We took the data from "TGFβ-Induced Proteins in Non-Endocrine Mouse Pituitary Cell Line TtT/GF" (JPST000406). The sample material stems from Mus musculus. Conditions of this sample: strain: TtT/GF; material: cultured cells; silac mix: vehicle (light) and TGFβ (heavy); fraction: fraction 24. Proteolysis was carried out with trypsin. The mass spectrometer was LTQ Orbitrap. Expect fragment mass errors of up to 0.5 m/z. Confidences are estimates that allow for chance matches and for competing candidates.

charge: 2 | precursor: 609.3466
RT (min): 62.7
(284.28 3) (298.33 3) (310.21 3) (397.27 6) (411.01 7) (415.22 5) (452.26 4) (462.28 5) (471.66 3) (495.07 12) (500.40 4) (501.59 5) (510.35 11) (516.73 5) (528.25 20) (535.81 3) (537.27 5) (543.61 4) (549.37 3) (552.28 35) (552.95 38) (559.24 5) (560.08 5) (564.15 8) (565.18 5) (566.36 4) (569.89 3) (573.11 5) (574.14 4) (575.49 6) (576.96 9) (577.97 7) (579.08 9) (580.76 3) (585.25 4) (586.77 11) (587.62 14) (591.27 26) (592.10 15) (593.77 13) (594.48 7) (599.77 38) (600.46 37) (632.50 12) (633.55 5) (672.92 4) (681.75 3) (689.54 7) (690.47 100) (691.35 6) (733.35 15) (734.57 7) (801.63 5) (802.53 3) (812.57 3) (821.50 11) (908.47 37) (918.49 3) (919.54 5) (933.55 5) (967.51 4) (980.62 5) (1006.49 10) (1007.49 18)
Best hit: LPVSMPMPIAR[Label:13C(6)] (very high, 99%)
PTMs: a heavy SILAC label on R11
Precursor mass error: +1.6 ppm
Explained intensity: 42%
Bonds covered: 6 of 10
Neutral mass: 1216.679 Da
Order taken from the database: P6-M7, P8-R11
Assignments:
mz,ion
310.21,b3
397.27,b4
462.28,y4
510.35,b5-18
528.25,b5
552.95,y10^2
600.46,prec-18^2
690.47,y6
691.35,y6 iso1
821.50,y7
908.47,y8
1007.49,y9